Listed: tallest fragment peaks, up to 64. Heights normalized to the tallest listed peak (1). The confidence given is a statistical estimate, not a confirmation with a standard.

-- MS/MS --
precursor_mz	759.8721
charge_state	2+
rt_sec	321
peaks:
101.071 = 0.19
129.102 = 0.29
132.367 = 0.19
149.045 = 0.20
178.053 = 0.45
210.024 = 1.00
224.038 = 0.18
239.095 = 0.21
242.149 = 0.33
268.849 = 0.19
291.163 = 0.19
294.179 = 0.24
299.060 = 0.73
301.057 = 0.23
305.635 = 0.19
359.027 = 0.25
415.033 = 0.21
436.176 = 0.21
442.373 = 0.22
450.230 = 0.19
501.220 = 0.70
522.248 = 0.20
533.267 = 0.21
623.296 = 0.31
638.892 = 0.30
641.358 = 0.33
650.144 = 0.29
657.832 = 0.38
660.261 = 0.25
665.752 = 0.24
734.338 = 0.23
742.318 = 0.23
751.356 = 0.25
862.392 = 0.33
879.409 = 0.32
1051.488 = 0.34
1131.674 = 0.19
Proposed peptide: EPIQTAQQTGSSGSK
Match probability: 0.90
Lower-ranked matches: none found
Formula: C61H103N19O26; Theoretical neutral mass: 1517.7322 Da; Cleavages seen: 6 of 14; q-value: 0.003; Protein match: Small MutS related family protein (DDB_G0288821, Q54ID5); Measured neutral mass: 1517.730 Da; Residues the ladder does not order: E1-Q4, T5-A6, G10-S12, G13-K15
Assigned peaks: 101.07: imm(Q), 129.10: y1-H2O, 291.16: y3, 450.23: b4-H2O, 522.25: y6, 623.30: y7, 734.34: y8-NH3, 751.36: y8, 862.39: y9-NH3, 879.41: y9, 1051.49: y11

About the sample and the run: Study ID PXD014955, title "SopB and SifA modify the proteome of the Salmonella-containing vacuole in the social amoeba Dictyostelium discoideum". The study covers Dictyostelium discoideum and Salmonella enterica subsp. enterica serovar Typhimurium str. 14028S. Recorded for this sample: fraction: gel slice 1. The digesting enzyme was trypsin. MS2 spectra: HCD, acquired on Q Exactive.